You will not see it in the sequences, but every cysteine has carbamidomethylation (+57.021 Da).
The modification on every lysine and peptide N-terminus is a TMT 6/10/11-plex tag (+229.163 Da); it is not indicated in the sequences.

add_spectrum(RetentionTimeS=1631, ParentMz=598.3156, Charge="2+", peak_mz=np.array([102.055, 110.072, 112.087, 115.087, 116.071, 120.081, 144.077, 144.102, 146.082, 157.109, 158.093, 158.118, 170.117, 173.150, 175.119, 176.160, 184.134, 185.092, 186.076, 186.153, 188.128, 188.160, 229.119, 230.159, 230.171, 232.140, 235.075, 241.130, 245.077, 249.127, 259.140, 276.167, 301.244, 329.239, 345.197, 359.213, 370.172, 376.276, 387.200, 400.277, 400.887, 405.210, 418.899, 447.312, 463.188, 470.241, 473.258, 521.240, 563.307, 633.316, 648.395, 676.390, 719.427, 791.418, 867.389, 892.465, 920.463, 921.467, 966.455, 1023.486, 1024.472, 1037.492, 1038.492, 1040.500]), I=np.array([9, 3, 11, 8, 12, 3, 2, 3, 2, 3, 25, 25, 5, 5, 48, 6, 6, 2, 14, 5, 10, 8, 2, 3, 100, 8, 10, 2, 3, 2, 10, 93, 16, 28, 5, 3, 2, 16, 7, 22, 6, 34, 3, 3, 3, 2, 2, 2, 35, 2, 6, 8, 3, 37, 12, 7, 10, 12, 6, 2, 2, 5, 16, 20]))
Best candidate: VAM(diox)IDETR [90%]
Modifications: dioxidation on M3
Elemental formula: C46[13C]4H87N12[15N]O18S
Error: +4.1 ppm
Share of listed intensity explained: 69%
Neutral mass: 1194.617 Da
Annotation:
102.06  immonium E
112.09  immonium R-17
157.11  y1-18
158.09  y1-17
175.12  y1
229.12  internal ID
230.17  tag ion
235.08  internal AM(diox)
245.08  internal DE
259.14  y2-17
276.17  y2
301.24  a1
329.24  b1
387.20  y3-18
400.28  b2
405.21  y3
463.19  internal AM(diox)ID
563.31  b3
633.32  y5
648.40  a4
676.39  b4
791.42  b5
867.39  y7
892.47  a6
920.46  b6

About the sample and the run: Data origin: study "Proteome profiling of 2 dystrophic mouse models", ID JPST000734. The sample was obtained from Mus musculus. Conditions of this sample: strain: C57BL/6 background; material: tibialis anterior muscle; health: mixed: healthy and Duchenne muscular dystrophy models; time: 80 weeks of age; multiplexed genotypes: wild type, mdx, mdx52 (3 mice each); fraction: IEF fraction 37. Proteolysis: trypsin. These are HCD spectra acquired on Q Exactive.